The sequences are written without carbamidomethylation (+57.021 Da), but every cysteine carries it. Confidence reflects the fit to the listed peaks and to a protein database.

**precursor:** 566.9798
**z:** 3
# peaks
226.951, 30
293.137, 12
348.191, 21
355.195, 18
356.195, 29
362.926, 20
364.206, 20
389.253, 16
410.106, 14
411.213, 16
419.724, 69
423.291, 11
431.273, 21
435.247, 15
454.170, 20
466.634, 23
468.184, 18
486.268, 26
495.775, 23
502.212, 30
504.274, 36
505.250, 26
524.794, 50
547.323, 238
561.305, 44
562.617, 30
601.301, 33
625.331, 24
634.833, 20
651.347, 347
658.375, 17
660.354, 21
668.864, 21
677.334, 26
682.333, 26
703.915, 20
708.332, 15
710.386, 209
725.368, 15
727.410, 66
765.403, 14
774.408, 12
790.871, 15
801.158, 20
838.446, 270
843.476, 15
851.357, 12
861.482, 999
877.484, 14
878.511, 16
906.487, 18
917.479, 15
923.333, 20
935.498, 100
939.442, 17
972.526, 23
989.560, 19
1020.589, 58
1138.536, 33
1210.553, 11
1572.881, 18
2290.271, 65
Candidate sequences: {"KYAALYQPLFDK(+86.04)R": 0.90}
Molecular formula: C81H123N19O21 | Calculated monoisotopic mass: 1697.9141 Da | Error: +2.0 ppm | Intensity explained: 72% | Cleavages seen: 8 of 12 | Taxon: Mus musculus
What each peak is: {"y6+": 861.482, "y4+": 651.347, "b7+": 838.446, "b5+": 547.323, "b6+": 710.386, "b8+": 935.498, "b7++": 419.724, "b9++": 524.794, "precursor-NH3+++": 561.305, "y3+": 504.274, "y3-H2O+": 486.268, "y7-NH3+": 972.526, "ALY internal": 348.191, "y10++": 668.864, "y10-NH3++": 660.354, "b7-NH3++": 411.213, "y2+": 389.253, "y6-H2O+": 843.476, "b8-H2O+": 917.479}

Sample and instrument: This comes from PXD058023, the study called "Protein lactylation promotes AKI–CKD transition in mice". The specimen is from Mus musculus. Sample details: material: kidney. Digestion of the proteins employed trypsin. Mass spectrometer: timsTOF Pro. Charge deconvolution was applied to those fragments whose charge was readable.